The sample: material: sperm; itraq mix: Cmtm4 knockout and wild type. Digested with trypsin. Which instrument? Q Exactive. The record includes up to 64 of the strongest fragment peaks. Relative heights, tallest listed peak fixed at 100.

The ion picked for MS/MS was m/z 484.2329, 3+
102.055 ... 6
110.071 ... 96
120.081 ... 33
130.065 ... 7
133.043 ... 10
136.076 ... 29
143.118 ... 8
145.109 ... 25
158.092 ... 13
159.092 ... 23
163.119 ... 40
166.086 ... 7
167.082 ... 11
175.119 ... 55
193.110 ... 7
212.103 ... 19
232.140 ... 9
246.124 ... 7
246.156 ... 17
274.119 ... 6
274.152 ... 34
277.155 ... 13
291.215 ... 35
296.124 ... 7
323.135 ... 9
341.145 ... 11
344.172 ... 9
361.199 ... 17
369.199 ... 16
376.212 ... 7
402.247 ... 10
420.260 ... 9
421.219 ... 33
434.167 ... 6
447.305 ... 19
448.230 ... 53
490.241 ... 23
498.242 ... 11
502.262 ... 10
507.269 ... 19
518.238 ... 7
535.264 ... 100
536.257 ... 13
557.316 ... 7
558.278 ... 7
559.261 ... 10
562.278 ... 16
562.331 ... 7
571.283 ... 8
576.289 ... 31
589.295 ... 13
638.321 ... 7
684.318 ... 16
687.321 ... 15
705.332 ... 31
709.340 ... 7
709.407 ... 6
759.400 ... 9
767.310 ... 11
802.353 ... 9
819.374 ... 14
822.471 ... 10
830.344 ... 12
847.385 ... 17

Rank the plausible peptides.
1. (itraq4)-EFNPNEQSWR (prob. 99%)

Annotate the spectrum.
imm E: 102.055
imm F: 120.081
whole tag: 145.109
y(1)-NH3: 158.092
imm W: 159.092
y(1): 175.119
internal NP: 212.103
internal SW-CO: 246.124
a(1): 246.156
internal SW: 274.119
b(1): 274.152
internal PNE-H2O: 323.135
internal PNE: 341.145
y(2)-NH3: 344.172
y(2): 361.199
b(2): 421.219
y(3): 448.230
a(3): 507.269
b(3)-NH3: 518.238
b(3): 535.264
y(4)-H2O: 558.278
y(4)-NH3: 559.261
y(4): 576.289
y(5)-H2O: 687.321
y(5): 705.332
y(6)-NH3: 802.353
y(6): 819.374

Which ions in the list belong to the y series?
y1, y2, y3, y4, y5 and y6.